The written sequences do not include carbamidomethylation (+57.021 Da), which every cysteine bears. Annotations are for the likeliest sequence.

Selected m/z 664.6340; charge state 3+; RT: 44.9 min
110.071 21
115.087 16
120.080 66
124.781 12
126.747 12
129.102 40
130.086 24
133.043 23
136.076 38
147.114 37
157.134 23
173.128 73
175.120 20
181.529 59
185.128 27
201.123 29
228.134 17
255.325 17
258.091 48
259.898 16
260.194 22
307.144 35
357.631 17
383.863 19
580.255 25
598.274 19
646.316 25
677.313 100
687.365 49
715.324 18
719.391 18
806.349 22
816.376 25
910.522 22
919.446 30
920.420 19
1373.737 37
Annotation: y1-18 = 129.10, y1-17 = 130.09, immonium C(cam) = 133.04, y1 = 147.11, a2 = 173.13, b2 = 201.12, y2 = 307.14, y4 = 580.26, y5 = 677.31, y6 = 806.35, b8 = 816.38, y7 = 919.45
Suggested sequence: TVGSLNEDPCIEPCLCK
Confidence: very high
Mods: only the fixed ones
Molecular formula: C81H134N22O30S3
Calculated monoisotopic mass: 1990.8798 Da
Error: +0.2 ppm
Bonds covered: 8 of 16
From protein: Laminin subunit alpha-1 (Lama1, P19137)
Taxon: Mus musculus
Observed mass: 1990.880 Da
Order not fixed by the main ion series: T1-V2, G3-D8, P9-C10, C14-L15

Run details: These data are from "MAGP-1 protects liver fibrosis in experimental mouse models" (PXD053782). The sample was prepared from Mus musculus. Conditions of this sample: material: liver extracellular matrix scaffold; genotype: wild type (Mfap2+/+ littermate); treatment: carbon tetrachloride (CCl4) injection; time: 8 weeks of CCl4; extract: decellularized insoluble matrix, in-solution digest. The sample was digested using trypsin. Fragmentation was carried out by HCD, with LTQ Orbitrap Elite as the instrument.